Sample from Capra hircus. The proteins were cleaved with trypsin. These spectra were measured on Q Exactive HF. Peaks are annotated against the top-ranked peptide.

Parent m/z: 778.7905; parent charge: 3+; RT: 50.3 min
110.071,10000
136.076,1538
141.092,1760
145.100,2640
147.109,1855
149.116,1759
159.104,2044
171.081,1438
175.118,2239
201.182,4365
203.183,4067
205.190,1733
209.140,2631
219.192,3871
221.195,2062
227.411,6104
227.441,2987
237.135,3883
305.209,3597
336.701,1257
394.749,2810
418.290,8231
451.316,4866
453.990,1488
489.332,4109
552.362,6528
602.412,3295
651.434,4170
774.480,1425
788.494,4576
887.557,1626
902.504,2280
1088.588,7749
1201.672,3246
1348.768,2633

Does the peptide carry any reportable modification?
Yes, an iTRAQ 8-plex tag on the N-terminus and an iTRAQ 8-plex tag on K16.

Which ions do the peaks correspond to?
451.316	y1 +K(+304.21)
552.362	y2 +T
651.434	y3 +V
788.494	y4 +H
394.749	y4^2+
887.557	y5 +V
418.290	b1 +(+304.21)-I
489.332	b2 +A
602.412	b3 +L
1088.588	b8
1201.672	b9 +L
209.140	internal VH-28
237.135	internal VH
110.071	Imm-H

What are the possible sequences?
(+304.21)-IALGNEEGLFVVHVTK(+304.21)
Estimated confidence: 0.99

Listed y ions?
y1, y2, y3, y4 and y5.

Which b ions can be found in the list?
b1, b2, b3, b8 and b9.

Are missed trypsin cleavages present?
No, none.